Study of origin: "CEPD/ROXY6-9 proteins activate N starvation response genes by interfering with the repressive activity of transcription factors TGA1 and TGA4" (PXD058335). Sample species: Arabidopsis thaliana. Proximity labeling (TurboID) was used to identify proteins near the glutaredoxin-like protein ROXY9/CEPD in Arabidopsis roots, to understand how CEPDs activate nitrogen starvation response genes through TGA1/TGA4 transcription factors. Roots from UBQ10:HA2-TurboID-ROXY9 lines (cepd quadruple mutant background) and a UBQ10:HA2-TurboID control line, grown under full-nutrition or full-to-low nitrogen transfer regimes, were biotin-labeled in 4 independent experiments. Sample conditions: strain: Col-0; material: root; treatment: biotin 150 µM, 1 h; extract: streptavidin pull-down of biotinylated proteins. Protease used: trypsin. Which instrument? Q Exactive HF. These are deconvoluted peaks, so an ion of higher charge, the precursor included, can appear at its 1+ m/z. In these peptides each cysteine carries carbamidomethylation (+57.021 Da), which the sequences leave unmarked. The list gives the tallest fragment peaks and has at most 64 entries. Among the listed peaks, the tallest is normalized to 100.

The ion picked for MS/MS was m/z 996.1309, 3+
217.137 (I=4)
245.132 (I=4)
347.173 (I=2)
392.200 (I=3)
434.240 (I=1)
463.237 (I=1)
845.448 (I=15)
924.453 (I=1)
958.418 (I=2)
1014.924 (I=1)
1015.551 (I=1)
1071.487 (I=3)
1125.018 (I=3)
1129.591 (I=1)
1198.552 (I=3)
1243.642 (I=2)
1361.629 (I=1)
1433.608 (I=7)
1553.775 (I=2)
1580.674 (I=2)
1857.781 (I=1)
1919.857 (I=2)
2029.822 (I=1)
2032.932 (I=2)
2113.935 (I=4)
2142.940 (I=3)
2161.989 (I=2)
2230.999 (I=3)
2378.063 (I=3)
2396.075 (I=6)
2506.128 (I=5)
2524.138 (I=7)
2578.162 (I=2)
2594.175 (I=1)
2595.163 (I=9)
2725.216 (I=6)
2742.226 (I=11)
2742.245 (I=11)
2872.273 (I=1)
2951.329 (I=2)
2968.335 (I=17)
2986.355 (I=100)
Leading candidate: LMFAQFSELVNDFYNNGLPSNLTASR with a potassium ion in place of a proton (+37.956 Da); the site is not settled (prob. 0.90)
Annotated peaks:
217.14	a(2)+
245.13	b(2)+
347.17	internal FAQ
392.20	b(3)+
434.24	y(4)+
463.24	b(4)+
845.45	y(8)+
1015.55	y(10)+
1125.02	y(20)++
1129.59	y(11)+
1198.55	y(21)++
1243.64	y(12)+
1433.61	b(12)+
1553.78	y(14)+
1580.67	b(13)+
1857.78	b(15)+
1919.86	y(17)+
2032.93	y(18)+
2161.99	y(19)+
2231.00	y(20)-H2O+
2378.06	y(21)-H2O+
2396.08	y(21)+
2506.13	y(22)-H2O+
2524.14	y(22)+
2578.16	y(23)-NH3+
2595.16	y(23)+
2725.22	b(24)+
2742.25	y(24)+
2986.36	parent+